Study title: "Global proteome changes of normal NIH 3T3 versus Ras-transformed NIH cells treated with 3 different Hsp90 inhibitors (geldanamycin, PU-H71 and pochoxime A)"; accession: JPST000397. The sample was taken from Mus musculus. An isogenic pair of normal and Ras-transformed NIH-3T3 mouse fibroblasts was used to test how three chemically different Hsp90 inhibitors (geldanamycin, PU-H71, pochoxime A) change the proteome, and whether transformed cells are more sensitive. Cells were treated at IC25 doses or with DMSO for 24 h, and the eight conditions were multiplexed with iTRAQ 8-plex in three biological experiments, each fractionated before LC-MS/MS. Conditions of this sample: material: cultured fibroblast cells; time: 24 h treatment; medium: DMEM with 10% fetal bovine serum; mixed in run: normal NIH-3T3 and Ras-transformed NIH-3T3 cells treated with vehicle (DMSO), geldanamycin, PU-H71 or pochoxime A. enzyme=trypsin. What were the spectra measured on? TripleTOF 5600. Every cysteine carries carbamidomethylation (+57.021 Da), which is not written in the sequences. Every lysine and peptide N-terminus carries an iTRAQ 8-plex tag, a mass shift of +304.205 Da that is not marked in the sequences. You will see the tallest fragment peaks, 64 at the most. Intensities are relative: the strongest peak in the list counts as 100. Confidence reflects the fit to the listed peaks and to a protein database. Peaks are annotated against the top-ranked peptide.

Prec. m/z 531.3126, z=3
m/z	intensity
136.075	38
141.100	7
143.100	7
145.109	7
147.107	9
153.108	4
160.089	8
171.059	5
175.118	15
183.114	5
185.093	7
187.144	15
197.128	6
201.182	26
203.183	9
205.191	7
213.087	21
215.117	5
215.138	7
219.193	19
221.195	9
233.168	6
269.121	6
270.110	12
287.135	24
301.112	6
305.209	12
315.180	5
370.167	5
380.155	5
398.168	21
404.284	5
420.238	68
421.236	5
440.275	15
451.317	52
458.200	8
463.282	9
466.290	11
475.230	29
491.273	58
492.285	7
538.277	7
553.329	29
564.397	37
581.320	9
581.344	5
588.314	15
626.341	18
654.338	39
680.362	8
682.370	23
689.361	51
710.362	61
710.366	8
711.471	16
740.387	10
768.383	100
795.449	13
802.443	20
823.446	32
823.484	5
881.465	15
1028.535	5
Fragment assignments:
m/z 768.383: b_4
m/z 420.238: b_1
m/z 491.273: b_2
m/z 451.317: y_1
m/z 654.338: b_3
m/z 136.075: imm Y
m/z 564.397: y_2
m/z 626.341: a_3
m/z 711.471: y_3
m/z 881.465: b_5
m/z 305.209: tag ion
m/z 740.387: a_4
m/z 463.282: a_2
m/z 1028.535: b_6
Shortlist:
  DAYNIFLK (99%)
Modified residues: only the fixed ones | Formula: C61[13C]14H118N16[15N]2O19 | Calculated monoisotopic mass: 1590.9231 Da | Mass error: -4.5 ppm | Matched intensity: 42% | Taxon: Mus musculus | Precursor neutral mass: 1590.916 Da | Order taken from the database: none